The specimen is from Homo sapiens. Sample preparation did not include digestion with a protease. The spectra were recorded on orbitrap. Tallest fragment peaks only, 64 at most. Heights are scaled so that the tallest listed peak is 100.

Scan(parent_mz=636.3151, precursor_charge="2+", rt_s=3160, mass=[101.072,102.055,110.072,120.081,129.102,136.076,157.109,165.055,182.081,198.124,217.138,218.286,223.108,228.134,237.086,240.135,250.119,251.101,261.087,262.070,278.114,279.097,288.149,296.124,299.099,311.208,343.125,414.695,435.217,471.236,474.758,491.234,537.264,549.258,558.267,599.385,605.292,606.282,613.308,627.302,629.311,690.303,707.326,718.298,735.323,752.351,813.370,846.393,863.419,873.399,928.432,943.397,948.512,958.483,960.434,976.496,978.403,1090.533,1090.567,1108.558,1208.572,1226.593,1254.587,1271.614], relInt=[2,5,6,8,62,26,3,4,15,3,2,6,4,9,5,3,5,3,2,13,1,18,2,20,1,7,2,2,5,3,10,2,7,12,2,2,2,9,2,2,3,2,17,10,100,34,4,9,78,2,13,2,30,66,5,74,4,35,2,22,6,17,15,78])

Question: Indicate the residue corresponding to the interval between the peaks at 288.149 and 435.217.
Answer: Between the peaks lies a gap of 147.068, matching phenylalanine (F), for which the residue mass is 147.068.

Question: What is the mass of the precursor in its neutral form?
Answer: From (m/z − 1.00728) × 2 we get 1270.616 Da.

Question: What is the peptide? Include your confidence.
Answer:
  RMFNGEKINY | 0.99

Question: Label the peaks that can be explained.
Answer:
102.06 → imm E
120.08 → imm F
136.08 → imm Y
182.08 → y1
228.13 → internal-IN
278.11 → y2-H2O
279.10 → y2-NH3
288.15 → b2
296.12 → y2
435.22 → b3
537.26 → b9-NH3^2
549.26 → b4
558.27 → y9^2
606.28 → b5
627.30 → p-H2O^2
707.33 → a6
718.30 → b6-NH3
735.32 → b6
846.39 → b7-NH3
863.42 → b7
948.51 → a8
958.48 → b8-H2O
976.50 → b8
1090.53 → b9
1271.61 → p

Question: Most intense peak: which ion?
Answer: m/z 735.323 represents b6, namely the first 6 residues (RMFNGE), charge 1+.

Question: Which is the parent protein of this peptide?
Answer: Glucose-6-phosphate isomerase (GPI, P06744), residues 83 to 92.